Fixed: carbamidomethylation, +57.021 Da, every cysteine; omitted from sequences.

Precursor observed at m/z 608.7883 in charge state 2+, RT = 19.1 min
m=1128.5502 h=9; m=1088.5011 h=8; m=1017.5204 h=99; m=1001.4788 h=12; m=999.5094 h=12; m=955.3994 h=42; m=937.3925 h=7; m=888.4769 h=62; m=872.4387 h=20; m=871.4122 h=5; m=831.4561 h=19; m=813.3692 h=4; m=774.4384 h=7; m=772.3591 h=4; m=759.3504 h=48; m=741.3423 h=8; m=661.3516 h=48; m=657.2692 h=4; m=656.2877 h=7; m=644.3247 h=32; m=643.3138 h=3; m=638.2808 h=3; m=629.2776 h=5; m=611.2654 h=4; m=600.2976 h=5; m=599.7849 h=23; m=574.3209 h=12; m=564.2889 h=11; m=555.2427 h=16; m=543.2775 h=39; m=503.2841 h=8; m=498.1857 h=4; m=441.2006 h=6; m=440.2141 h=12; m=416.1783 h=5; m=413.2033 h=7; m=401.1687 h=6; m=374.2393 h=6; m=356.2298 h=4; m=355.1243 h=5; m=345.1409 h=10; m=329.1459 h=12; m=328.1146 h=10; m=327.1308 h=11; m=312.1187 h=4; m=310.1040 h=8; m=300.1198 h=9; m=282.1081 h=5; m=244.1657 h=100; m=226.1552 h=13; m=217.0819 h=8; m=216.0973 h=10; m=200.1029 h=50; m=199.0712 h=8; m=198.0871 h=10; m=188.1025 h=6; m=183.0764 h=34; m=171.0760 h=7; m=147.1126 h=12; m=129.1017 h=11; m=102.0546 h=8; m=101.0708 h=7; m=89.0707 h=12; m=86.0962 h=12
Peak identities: 86.0962 [immonium L/I]; 101.0708 [a1]; 102.0546 [immonium E]; 129.1017 [y1-H2O]; 147.1126 [y1]; 188.1025 [a2]; 198.0871 [b2-H2O]; 199.0712 [b2-NH3]; 216.0973 [b2]; 217.0819 [internal SE]; 226.1552 [y2-H2O]; 244.1657 [y2]; 282.1081 [internal PSD-H2O]; 300.1198 [internal PSD]; 327.1308 [b3-H2O]; 328.1146 [b3-NH3]; 345.1409 [b3]; 401.1687 [internal DTPS]; 440.2141 [b4-H2O]; 441.2006 [b4-NH3]; 543.2775 [y5]; 555.2427 [b5-H2O]; 599.7849 [p-H2O++]; 644.3247 [y6]; 656.2877 [b6-H2O]; 657.2692 [b6-NH3]; 741.3423 [y7-H2O]; 759.3504 [y7]; 872.4387 [y8]; 955.3994 [b9-H2O]; 1001.4788 [y9]; 1088.5011 [y10]
Sequences that fit:
- QSEIDTPSDPK (very strong, 99%)
Formula: C50H81N13O22
Precursor mass error: +0.1 ppm
Explained intensity: 52%
Bond coverage: 8 of 10
Neutral mass: 1215.562 Da

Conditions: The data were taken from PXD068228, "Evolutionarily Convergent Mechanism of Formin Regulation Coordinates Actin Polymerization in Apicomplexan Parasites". The sample was prepared from Toxoplasma gondii ME49. Experimental condition: strain: ME49; extract: in-gel tryptic digest. Proteins were cut into peptides with trypsin. The peptides were measured on Orbitrap Eclipse.